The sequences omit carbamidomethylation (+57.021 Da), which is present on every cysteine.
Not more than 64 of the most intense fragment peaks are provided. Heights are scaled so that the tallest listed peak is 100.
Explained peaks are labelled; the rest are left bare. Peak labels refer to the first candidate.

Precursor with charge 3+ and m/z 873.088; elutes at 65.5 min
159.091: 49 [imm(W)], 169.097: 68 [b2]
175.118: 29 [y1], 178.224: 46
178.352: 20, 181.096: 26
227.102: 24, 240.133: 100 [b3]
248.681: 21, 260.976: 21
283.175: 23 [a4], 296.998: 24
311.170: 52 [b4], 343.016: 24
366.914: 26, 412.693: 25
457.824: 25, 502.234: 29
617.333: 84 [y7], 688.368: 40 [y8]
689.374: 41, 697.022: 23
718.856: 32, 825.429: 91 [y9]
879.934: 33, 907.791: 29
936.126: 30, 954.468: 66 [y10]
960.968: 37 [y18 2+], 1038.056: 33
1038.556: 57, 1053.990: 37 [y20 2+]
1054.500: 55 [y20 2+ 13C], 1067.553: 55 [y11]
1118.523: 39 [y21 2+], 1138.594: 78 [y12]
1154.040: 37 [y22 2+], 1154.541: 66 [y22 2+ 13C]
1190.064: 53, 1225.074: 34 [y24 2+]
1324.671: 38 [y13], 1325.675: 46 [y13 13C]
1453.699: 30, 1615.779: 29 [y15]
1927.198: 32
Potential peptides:
1) APAAAEDAYAAYQWALEHAGGLGASR	0.99
Monoisotopic mass: 2616.2357 Da
Backbone bonds with an ion: 15 of 25
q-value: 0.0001
Precursor neutral mass: 2616.242 Da
Stretches of unproven order: A1-P2, D7-A8, Y9-A11, Y12-Q13, G20-S25

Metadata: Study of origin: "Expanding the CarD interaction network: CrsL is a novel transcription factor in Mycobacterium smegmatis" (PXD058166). The sample was sourced from Mycolicibacterium smegmatis. Recorded for this sample: material: cells; genotype: ApeB-FLAG; treatment: anhydrotetracycline induction; dose: 10 ng/mL anhydrotetracycline; time: stationary phase (24 h); medium: Middlebrook 7H9 with 0.2% glycerol and 0.05% Tween 80; extract: anti-FLAG immunoprecipitation eluate. enzyme=trypsin. Run on Orbitrap Fusion Lumos, fragmented with HCD.